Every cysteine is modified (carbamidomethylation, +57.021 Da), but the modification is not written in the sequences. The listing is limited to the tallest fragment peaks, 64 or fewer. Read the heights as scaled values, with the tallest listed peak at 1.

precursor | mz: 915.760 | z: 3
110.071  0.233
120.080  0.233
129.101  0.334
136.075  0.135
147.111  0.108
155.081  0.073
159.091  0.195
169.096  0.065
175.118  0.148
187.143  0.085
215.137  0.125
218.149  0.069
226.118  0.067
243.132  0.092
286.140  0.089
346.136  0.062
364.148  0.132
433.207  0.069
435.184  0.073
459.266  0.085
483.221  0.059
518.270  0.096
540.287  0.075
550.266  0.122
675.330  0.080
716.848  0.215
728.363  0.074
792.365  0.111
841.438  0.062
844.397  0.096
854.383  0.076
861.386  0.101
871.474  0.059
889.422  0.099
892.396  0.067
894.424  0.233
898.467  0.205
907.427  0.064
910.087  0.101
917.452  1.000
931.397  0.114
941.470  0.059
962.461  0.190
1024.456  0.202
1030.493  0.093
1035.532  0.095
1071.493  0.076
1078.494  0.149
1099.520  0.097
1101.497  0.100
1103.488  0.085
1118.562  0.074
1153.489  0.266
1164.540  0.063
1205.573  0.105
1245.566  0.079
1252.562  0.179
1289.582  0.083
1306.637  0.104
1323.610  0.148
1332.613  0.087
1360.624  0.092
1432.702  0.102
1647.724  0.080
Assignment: KGPAWSNSLFEDNAEHGLGM[+15.9949]EVGQR (confidence 90%)
Bond coverage: 8 of 24
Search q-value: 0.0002
Residues the ladder does not order: K1-W5, S6-L9, F10-D12, N13-E15, G17-L18, G19-E21, V22-Q24
Labelled peaks:
110.071 imm. H
120.080 imm. F
159.091 imm. W
169.096 b2-NH3+
175.118 y1+
226.118 int GPA
286.140 y5-NH3++
459.266 y4+
518.270 y10-CH4SO++
540.287 b5+
550.266 y10++
728.363 y7-CH4SO+
792.365 y7+
892.396 b16++
894.424 parent-CH4SO+++
898.467 y9-CH4SO+
910.087 parent-NH3+++
941.470 b9+
962.461 y9+
1035.532 y10-CH4SO+
1071.493 y20-CH4SO++
1099.520 y10+
1103.488 y20++
1332.613 b12+

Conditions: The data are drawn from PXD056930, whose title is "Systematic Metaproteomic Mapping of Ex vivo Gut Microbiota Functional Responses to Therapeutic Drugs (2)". Conditions of this sample: organism: human gut metagenome; material: feces (ex vivo cultured gut microbiota). Protein digestion was performed with trypsin. How were the spectra acquired? On Orbitrap Exploris 480, using HCD.